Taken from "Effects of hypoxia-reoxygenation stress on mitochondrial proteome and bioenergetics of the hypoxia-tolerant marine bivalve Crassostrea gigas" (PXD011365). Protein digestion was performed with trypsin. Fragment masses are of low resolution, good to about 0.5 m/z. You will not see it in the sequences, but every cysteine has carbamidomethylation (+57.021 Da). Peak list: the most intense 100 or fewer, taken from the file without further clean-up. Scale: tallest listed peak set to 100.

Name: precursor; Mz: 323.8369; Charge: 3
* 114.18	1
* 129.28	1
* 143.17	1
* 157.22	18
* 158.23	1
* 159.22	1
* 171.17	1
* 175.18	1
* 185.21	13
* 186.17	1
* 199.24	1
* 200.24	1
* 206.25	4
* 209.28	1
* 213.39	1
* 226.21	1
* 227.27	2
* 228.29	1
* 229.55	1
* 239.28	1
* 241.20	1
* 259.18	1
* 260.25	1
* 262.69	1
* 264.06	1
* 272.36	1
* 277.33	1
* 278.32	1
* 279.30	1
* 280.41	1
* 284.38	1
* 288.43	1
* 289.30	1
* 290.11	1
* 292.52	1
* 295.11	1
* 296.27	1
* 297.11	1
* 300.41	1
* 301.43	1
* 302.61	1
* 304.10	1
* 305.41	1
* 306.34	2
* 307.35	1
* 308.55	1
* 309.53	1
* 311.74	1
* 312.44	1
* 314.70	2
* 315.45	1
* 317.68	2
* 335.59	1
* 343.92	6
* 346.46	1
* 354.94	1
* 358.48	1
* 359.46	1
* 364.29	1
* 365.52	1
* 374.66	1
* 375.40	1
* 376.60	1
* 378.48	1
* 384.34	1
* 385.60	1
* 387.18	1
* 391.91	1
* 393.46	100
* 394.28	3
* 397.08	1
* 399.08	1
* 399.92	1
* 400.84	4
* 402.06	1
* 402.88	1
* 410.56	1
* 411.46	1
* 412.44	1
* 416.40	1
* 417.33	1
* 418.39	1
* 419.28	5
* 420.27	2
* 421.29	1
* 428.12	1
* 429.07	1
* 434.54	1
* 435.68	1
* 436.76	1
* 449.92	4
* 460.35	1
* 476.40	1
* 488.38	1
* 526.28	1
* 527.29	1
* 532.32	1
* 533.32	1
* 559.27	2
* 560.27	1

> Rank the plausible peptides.
AIVCDVHR - secure

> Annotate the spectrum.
[(157.22, "a2 or y1-H2O"), (185.21, "b2"), (206.25, "y3(2+)"), (343.92, "y5(2+)"), (393.46, "y6(2+)"), (449.92, "y7(2+)")]

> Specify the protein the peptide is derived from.
Uncharacterized protein (A0A8W8JXV5), residues 58 to 65; the same sequence is also encoded elsewhere (other genes: 1).